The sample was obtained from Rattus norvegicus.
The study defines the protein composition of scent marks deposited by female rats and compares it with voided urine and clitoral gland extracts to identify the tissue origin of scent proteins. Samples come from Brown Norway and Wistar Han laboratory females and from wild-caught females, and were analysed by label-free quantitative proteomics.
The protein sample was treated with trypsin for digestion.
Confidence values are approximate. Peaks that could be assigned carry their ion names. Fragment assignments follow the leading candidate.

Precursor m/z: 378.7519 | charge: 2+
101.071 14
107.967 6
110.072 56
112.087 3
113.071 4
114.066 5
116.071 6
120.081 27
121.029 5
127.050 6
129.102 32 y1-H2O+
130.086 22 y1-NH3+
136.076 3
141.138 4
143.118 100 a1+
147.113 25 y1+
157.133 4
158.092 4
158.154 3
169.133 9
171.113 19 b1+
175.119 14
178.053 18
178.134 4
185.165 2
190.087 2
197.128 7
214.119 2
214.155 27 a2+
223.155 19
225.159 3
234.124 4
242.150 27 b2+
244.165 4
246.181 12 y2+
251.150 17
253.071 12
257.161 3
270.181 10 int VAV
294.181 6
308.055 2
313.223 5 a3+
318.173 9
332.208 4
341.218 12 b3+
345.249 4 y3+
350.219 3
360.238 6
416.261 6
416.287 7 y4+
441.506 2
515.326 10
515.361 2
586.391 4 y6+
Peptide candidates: {"[Carbamidomethyl]-LAVAVVK": "very likely, 90%"}
Mods: carbamidomethylation on the N-terminus
Calculated monoisotopic mass: 755.4905 Da
Precursor mass error: -1.7 ppm
Bonds covered: 6 of 6
Neutral mass: 755.489 Da
Residues whose order the peaks leave open: none